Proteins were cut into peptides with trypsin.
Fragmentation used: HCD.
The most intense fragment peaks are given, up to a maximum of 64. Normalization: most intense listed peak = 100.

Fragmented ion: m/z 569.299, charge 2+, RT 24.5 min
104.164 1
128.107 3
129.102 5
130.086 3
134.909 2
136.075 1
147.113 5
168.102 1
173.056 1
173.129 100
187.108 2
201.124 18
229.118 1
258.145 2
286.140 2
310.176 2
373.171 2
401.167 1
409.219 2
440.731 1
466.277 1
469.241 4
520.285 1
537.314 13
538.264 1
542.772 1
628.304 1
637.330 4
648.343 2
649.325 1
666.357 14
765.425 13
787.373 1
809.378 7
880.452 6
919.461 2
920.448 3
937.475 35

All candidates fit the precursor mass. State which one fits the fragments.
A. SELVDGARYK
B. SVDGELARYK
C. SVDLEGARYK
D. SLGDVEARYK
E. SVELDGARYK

Option D. Totals of matched b and y ions: 4 for A, 5 for B, 5 for C, 13 for D and 5 for E.

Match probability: 0.99
Peak identities: 173.129 -> a2, 937.475 -> y8, 201.124 -> b2, 666.357 -> y5, 537.314 -> y4, 765.425 -> y6, 880.452 -> y7, 147.113 -> y1, 129.102 -> y1-18, 469.241 -> y8(2+), 130.086 -> y1-17, 920.448 -> y8-17, 648.343 -> y5-18, 919.461 -> y8-18, 286.140 -> int. LGD, 373.171 -> b4, 258.145 -> b3, 310.176 -> y2, 466.277 -> y3, 440.731 -> y7(2+), 173.056 -> int. GD, 649.325 -> y5-17, 401.167 -> int. GDVE, 136.075 -> imm(Y), 229.118 -> int. VE, 520.285 -> y4-17